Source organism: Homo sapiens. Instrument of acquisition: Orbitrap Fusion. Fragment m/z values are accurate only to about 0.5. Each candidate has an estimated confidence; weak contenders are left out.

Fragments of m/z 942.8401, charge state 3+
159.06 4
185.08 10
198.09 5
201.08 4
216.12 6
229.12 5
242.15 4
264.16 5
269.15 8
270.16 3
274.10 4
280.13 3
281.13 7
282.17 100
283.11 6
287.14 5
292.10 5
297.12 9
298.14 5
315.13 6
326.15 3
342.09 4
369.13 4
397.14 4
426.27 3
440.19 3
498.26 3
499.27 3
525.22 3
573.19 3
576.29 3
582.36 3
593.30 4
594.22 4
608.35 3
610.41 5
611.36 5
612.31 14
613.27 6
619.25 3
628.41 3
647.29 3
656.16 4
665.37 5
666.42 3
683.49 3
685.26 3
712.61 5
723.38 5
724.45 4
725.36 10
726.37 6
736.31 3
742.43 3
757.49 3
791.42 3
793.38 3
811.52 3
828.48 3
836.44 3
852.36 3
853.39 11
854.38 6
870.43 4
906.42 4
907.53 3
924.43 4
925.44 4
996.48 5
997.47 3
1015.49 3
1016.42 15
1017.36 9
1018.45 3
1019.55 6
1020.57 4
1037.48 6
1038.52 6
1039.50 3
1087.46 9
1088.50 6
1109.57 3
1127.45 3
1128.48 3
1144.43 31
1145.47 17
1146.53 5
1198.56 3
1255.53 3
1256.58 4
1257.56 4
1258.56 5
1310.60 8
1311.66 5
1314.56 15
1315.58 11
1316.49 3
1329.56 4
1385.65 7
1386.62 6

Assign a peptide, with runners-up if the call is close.
AGSVPSLAAGLLFGSLAGLGAYQLSQDPR[Label:13C(6)15N(4)], 0.99

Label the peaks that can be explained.
ion	m/z
y1	185.08
y2	282.17
y3	397.14
y4	525.22
y6	725.36
y7	853.39
y8	1016.42
y9	1087.46
y10	1144.43
y11	1257.56
y12	1314.56
y13	1385.65
y25++	1256.58
b3	216.12
b4	315.13
b10	811.52
b11	924.43
y2-H2O	264.16
y10-NH3	1127.45
b4-H2O	297.12
b9-H2O	736.31
b12-H2O	1019.55
b7 or y5	612.31
y7 isotope	854.38
y8 isotope	1017.36
b12-H2O isotope	1020.57
y9 isotope	1088.50
y10 isotope	1145.47
y12 isotope	1315.58
y13 isotope	1386.62

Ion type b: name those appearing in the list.
b3, b4, b10 and b11.

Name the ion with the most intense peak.
m/z 282.17 is assigned as y2, that is, the last 2 residues (PR), charge 1+.